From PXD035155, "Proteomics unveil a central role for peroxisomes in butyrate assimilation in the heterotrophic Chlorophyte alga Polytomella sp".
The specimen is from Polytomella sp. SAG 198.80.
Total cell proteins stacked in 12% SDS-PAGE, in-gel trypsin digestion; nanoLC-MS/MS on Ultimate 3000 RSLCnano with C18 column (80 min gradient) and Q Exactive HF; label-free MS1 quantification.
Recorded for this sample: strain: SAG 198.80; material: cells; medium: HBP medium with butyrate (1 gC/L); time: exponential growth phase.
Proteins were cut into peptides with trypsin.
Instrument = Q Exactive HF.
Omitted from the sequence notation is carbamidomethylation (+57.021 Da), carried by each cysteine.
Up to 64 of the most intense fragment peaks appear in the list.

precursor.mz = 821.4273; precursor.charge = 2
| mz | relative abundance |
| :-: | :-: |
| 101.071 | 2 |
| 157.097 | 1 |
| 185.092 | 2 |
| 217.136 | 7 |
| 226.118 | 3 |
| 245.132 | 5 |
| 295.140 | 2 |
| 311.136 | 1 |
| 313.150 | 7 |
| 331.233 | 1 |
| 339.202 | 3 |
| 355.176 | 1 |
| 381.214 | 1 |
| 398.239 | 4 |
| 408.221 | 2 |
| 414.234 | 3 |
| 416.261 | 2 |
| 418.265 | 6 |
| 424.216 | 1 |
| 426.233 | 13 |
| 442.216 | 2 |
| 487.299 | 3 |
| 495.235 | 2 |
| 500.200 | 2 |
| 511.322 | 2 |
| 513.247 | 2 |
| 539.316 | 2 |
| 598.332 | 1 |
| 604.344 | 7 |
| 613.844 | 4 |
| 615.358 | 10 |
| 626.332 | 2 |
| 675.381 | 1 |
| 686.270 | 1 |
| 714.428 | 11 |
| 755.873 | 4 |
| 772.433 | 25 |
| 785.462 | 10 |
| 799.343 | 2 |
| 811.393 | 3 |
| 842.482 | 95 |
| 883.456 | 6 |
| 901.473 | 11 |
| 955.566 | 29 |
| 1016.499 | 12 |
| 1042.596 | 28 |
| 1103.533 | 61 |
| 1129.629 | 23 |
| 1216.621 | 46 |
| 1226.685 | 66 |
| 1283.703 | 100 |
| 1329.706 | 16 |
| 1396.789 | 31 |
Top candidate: SPQLISDEPAWSALK (99%)
Precursor error: -0.6 ppm | Cleavages seen: 11 of 14 | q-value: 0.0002
Peak annotations: 1103.53 [y10]; 1216.62 [y11]; 772.43 [y7]; 1329.71 [y12]; 426.23 [b4]; 1016.50 [y9]; 901.47 [y8]; 604.34 [y5]; 313.15 [b3]; 418.27 [y4]; 883.46 [y8-H2O]; 398.24 [a4]; 339.20 [int(PQL)]; 513.25 [int(PAWSA)]; 408.22 [b4-H2O]; 101.07 [imm. Q]; 626.33 [int(PAWSAL)]; 539.32 [b5]; 295.14 [b3-H2O]; 511.32 [a5]; 185.09 [b2]; 675.38 [y6]; 157.10 [a2]; 355.18 [int(PAW)]; 331.23 [y3]